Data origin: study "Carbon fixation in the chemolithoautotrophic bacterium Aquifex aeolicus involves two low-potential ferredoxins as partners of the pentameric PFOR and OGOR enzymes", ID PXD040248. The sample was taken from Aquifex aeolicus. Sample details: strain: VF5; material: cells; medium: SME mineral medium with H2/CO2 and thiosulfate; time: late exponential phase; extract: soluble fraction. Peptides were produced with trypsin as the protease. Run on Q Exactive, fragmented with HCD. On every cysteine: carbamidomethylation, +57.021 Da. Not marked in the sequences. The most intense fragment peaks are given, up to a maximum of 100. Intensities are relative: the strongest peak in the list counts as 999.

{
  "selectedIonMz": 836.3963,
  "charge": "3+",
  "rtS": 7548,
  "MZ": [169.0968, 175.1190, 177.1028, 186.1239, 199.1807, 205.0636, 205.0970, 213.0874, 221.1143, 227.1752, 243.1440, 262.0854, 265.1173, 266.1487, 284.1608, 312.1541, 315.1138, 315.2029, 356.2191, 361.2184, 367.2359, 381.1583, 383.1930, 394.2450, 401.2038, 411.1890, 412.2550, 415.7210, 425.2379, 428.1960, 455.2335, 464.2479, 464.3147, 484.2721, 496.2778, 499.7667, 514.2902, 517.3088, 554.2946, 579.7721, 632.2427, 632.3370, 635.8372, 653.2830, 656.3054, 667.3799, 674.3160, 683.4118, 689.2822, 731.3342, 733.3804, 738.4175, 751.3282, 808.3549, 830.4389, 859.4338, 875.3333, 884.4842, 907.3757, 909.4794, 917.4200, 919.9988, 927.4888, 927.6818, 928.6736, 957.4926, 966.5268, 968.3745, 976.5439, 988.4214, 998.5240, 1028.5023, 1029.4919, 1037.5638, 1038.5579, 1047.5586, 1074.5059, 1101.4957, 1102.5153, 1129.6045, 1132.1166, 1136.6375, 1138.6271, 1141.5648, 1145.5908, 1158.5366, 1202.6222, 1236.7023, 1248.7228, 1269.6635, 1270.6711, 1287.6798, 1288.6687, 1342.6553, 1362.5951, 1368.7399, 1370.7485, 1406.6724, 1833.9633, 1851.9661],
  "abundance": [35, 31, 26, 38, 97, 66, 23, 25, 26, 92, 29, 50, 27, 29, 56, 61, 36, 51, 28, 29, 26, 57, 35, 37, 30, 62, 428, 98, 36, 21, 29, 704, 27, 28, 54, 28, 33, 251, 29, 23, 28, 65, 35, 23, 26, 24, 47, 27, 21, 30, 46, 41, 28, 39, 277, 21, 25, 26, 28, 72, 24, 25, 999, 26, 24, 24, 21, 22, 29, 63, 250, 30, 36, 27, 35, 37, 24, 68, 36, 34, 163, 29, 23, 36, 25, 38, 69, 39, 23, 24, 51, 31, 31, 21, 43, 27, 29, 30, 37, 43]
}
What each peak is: y1 (175.1190), y3 (361.2184), y5 (517.3088), y6 (632.3370), y7 (733.3804), y8 (830.4389), y8++ (415.7210), y9 (927.4888), y9++ (464.2479), y10 (998.5240), y10++ (499.7667), y11 (1145.5908), y12 (1202.6222), y14 (1406.6724), b2 (227.1752), b3 (356.2191), b5 (514.2902), b6 (674.3160), b7 (731.3342), b9 (988.4214), b10 (1101.4957), b11 (1158.5366), b13 (1362.5951), y9-H2O (909.4794), b4-H2O (425.2379), b5-H2O (496.2778), b6-H2O (656.3054), a2 (199.1807), int AP (169.0968), int GF-CO (177.1028), int GM(+15.99) (205.0636), int GF (205.0970), int GM(+15.99)G (262.0854), int APP (266.1487), int CGP (315.1138), int LESA (401.2038), int PPTN(+0.98) (411.1890), int GPCI (428.1960)
What it could be:
1) ILESACGPCIGM(+15.99)GFAPPTN(+0.98)GVSVR [99%]
Mods: oxidation on M12 and deamidation on N19
Formula: C106H171N29O35S3
Theoretical neutral mass: 2506.1655 Da
Precursor error: +0.6 ppm
Bond coverage: 18 of 23
From protein: Aconitate hydratase A (aco, O67656)
Species: Aquifex aeolicus
Observed mass: 2506.167 Da
Order taken from the database: S4-A5, P8-C9, G20-V21, S22-V23